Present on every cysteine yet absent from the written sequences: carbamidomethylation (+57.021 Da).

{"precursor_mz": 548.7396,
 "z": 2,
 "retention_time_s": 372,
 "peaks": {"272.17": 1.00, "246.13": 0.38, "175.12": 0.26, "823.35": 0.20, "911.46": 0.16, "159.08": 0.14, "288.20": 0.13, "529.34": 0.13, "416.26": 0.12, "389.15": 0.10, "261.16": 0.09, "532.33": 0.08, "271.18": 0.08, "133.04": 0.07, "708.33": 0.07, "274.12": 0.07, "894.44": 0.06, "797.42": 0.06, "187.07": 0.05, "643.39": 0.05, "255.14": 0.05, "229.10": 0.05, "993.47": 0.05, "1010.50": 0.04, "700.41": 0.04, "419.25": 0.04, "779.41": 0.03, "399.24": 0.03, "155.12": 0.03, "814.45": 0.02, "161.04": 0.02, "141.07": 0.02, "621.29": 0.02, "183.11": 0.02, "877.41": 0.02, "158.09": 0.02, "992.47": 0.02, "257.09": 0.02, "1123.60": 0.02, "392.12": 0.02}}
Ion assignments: y1 +R at 175.12; y2 +P at 272.17; y5 +AYD at 621.29; y6 +S at 708.33; y7 +D at 823.35; b2 +CL at 274.12; b3 +D at 389.15; y1-17 at 158.09; y2-17 at 255.14; a1 at 133.04; a2 at 246.13; int SA-18 at 141.07; int SA at 159.08
Best candidate: CLDSAYDPR (confidence 99%)
PTMs: only the fixed ones
Calculated monoisotopic mass: 1095.4655 Da
Bond coverage: 5 of 8
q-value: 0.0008
Stretches of unproven order: C1-L2, A5-D7

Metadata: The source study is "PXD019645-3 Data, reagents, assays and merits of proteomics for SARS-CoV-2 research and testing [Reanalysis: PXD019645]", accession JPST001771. Experimental condition: material: cells. Cleaved with trypsin. Note that the instrument was Orbitrap Fusion Lumos.